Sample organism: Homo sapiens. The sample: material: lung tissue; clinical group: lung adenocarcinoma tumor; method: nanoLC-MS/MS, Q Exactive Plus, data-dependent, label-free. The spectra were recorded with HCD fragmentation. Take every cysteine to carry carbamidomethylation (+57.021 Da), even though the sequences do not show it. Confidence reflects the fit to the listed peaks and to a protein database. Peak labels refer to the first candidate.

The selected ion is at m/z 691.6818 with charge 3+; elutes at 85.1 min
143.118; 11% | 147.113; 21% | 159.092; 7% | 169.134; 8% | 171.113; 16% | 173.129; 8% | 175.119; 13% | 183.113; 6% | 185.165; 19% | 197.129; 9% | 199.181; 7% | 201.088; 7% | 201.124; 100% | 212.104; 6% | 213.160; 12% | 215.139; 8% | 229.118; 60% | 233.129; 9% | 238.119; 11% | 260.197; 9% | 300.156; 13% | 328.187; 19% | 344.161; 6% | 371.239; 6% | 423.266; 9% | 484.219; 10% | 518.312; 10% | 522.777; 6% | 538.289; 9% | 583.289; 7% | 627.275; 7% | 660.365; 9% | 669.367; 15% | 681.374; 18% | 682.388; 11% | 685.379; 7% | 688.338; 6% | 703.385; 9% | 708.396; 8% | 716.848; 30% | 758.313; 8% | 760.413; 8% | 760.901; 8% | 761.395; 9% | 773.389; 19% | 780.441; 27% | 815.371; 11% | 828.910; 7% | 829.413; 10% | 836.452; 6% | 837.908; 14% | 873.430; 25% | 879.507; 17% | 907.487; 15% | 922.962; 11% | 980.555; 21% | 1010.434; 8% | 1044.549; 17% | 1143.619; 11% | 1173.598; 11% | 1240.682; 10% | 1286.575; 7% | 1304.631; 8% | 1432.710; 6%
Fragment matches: 147.113: y1 +K; 260.197: y2 +I; 538.289: y4 +DY; 708.396: y6 +AV; 836.452: y7 +Q; 907.487: y8 +A; 1044.549: y9 +H; 522.777: y9²⁺; 1173.598: y10 +E; 1304.631: y11 +M; 688.338: y12²⁺ +A; 716.848: y13²⁺ +G; 773.389: y14²⁺ +L; 837.908: y15²⁺ +E; 873.430: y16²⁺ +A; 922.962: y17²⁺ +V; 229.118: b2 +DI; 328.187: b3 +V; 828.910: y15-H2O²⁺; 201.124: a2; 143.118: VA-CO internal; 171.113: VA internal; 185.165: IV-CO internal; 201.088: AE internal; 213.160: IV internal; 300.156: VAE internal; 829.413: y15-H2O²⁺+i
Ranked matches:
- DIVAELGAMEHAQAVDYIK - 0.99
Mods: none | Calculated mass: 2072.0248 Da | Intensity explained: 57% | From protein: NADPH--cytochrome P450 reductase (POR, P16435) | Measured neutral mass: 2072.024 Da | Order not fixed by the main ion series: D1-I2, A14-V15, D16-Y17